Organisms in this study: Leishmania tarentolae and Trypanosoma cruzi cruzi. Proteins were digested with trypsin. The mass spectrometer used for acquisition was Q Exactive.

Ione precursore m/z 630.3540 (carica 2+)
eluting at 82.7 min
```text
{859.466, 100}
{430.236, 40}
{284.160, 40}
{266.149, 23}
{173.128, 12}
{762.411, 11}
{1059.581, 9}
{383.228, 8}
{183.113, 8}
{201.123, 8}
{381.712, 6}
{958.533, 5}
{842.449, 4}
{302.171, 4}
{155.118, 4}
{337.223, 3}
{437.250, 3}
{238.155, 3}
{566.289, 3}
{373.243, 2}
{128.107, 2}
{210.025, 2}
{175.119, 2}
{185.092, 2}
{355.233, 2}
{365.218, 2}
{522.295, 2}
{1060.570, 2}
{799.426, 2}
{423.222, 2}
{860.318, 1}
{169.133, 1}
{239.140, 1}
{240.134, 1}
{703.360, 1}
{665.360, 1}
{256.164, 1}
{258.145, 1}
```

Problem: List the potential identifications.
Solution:
- VTTVPPVEVYR: almost certain

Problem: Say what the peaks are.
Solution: a2 173.128, y1 175.119, b2-18 183.113, b2 201.123, b3-18 284.160, b3 302.171, y6^2 381.712, b4-18 383.228, internal PPVE 423.222, y7^2 430.236, y3 437.250, internal PPVEV 522.295, y4 566.289, y5 665.360, y6 762.411, y7 859.466, y8 958.533, y9 1059.581

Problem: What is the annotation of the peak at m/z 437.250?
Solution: The peak at m/z 437.250 is the ion y3, which here means the last 3 residues (VYR), charge 1+.